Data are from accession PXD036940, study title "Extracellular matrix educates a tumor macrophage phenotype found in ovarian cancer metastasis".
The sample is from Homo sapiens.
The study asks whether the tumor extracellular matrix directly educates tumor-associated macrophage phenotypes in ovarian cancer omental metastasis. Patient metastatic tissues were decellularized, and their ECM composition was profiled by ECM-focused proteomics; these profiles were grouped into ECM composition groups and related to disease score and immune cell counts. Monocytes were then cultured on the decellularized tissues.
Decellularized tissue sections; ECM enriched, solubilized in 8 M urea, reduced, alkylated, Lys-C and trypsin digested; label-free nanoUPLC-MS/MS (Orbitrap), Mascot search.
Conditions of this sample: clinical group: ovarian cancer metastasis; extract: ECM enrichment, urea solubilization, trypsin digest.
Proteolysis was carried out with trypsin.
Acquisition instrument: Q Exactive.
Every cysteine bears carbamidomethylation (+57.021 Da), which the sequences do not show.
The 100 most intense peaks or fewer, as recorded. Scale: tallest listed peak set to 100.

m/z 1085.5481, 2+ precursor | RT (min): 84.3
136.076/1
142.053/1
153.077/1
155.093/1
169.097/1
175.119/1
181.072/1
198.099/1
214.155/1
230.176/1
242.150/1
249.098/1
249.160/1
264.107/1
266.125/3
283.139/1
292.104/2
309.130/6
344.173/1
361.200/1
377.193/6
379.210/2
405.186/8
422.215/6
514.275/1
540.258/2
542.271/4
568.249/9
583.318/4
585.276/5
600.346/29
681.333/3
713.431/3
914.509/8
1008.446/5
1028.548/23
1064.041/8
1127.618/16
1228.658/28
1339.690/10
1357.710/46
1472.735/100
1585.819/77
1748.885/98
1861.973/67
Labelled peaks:
- y1+, 175.12
- y5+, 600.35
- y6+, 713.43
- y8+, 914.51
- y9+, 1028.55
- y10+, 1127.62
- y11+, 1228.66
- y12+, 1357.71
- y13+, 1472.74
- y14+, 1585.82
- y15+, 1748.89
- y16+, 1861.97
- b1+, 181.07
- b2+, 309.13
- b3+, 422.22
- b4+, 585.28
- y5-NH3+, 583.32
- y12-H2O+, 1339.69
- b2-NH3+, 292.10
- b3-NH3+, 405.19
- b4-NH3+, 568.25
- b5-NH3+, 681.33
- a1+, 153.08
- int QL-CO, 214.16
- int QL, 242.15
- Imm-Y, 136.08
Proposed sequence: [+43.0058]-HQLYIDETVNSNIPTNLR, strong, 90%
Monoisotopic mass: 2169.0814 Da; Mass error: +0.1 ppm; Share of listed intensity explained: 94%; Cleavages seen: 13 of 17; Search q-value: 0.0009; Source protein: Fibrinogen beta chain (FGB, P02675); Residues: 179-196; Observed mass: 2169.082 Da; Residues whose order the peaks leave open: S11-N12, P14-L17